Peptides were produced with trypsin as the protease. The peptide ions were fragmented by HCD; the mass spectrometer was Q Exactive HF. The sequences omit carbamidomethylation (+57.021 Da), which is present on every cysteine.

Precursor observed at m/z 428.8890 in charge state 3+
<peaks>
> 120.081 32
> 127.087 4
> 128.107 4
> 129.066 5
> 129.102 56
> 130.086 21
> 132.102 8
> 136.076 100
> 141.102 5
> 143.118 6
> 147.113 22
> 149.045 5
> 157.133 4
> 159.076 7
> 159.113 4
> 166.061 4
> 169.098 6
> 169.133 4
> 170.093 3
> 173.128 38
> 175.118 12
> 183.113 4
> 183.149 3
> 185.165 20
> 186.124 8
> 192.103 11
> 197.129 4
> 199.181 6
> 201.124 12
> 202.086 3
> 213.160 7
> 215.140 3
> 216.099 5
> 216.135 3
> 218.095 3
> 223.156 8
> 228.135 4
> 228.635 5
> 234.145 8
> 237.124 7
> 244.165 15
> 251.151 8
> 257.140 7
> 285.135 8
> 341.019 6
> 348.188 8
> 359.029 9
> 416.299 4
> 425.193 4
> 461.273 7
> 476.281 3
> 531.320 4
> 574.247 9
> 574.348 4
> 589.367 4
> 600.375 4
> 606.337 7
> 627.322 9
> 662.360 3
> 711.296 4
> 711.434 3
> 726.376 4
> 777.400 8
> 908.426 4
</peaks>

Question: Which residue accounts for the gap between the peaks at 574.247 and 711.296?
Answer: The gap is 137.049, which matches histidine (H), residue mass 137.059.

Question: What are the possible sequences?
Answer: HFGTMHILNSK
Estimated confidence: almost certain

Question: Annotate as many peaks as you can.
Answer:
y1-H2O 129.102
imm F 120.081
y1 147.113
y1-NH3 130.086
b5 574.247
y2 234.145
b2 285.135
y3 348.188
a2 257.140
y4 461.273
b4-H2O 425.193
b6 711.296
y2-H2O 216.135

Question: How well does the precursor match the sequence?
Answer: Theory gives m/z 428.8888; the error is then +0.5 ppm.

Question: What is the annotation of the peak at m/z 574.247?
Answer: Identity of m/z 574.247: b5 - the first 5 residues (HFGTM), charge 1+.

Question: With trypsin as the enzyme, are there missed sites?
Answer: None present.